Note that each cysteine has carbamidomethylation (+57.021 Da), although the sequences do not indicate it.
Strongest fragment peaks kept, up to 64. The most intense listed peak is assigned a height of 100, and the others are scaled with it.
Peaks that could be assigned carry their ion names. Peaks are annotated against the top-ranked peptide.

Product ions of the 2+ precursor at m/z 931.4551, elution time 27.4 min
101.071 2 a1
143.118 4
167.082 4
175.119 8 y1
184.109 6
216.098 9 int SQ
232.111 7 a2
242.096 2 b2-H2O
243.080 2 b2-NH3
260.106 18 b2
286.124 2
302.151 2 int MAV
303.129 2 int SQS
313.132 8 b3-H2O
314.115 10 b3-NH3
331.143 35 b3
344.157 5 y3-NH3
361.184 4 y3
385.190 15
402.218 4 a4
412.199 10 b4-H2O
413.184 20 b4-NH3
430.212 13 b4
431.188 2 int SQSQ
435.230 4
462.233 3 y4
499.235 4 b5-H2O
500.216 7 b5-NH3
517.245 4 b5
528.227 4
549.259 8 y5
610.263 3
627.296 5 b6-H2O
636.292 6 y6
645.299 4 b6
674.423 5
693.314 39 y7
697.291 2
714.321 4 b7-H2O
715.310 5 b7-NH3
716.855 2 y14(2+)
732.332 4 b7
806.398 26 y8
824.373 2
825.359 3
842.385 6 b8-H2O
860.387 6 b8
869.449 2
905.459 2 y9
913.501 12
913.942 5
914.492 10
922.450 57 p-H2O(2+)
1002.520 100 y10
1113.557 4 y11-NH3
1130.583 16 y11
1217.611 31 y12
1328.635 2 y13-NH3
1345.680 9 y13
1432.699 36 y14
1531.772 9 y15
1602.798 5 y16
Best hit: QMAVSQSQPVLGSSTGER
Posterior probability: 99%
Lower-ranked matches: none in contention
Calculated monoisotopic mass: 1860.9000 Da; Explained intensity: 87%; Backbone bonds with an ion: 15 of 17; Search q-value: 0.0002; Order not shown by the fragments: Q1-M2, G16-E17

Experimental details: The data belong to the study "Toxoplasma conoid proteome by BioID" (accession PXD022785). Organism(s): Toxoplasma gondii RH. The study sought to identify conoid-associated proteins in Toxoplasma gondii tachyzoites by proximity biotinylation (BioID). Three apical bait proteins (SAS6L, RNG2, MORN3) were fused to the biotin ligase BirA*, and streptavidin-enriched proteins were compared with those from the untagged parental line by label-free spectral counting. Recorded for this sample: strain: RH Δku80 TATi; material: tachyzoites; treatment: biotin; dose: 150 µM; time: 24 h; medium: ED1 medium in human foreskin fibroblasts; extract: streptavidin pulldown. The digestion used trypsin. Spectrometer: Q Exactive.